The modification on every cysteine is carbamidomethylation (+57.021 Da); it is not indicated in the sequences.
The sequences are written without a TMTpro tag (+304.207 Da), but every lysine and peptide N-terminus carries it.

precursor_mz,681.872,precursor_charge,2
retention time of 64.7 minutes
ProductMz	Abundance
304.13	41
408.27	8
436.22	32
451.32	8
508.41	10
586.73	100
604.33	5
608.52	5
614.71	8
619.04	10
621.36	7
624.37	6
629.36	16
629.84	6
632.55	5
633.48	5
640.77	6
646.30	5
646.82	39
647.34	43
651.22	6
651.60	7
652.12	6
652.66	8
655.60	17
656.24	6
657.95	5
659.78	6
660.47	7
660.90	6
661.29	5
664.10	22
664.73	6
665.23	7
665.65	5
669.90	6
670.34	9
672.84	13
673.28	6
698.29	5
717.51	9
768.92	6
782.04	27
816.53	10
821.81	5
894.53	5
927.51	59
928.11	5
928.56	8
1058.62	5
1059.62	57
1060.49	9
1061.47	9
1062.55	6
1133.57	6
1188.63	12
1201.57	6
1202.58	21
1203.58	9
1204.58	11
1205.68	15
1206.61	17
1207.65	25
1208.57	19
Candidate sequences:
1. MPALVQDER, fairly confident
Chemical formula: C52[13C]7H100N14[15N]2O18S | Monoisotopic mass: 1361.7298 Da | Explained intensity: 31% | Bond coverage: 6 of 8 | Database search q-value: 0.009
Peak assignments:
304.13: y_2
408.27: a_1
436.22: b_1
604.33: b_3
629.36: y_5-NH3
646.30: y_5
672.84: p-H2O++
717.51: b_4
816.53: b_5
927.51: y_8
1059.62: b_7
1060.49: b_7 iso1
1188.63: b_8

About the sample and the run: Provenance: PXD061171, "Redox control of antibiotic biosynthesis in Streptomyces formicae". Origin (species): Streptomyces formicae. Sample details: material: whole-cell biomass; medium: SFM agar; time: 5 days growth. Proteolysis: trypsin. Run on Orbitrap Eclipse, fragmented with CID. Fragments were measured at unit resolution, so match them within 0.5 m/z.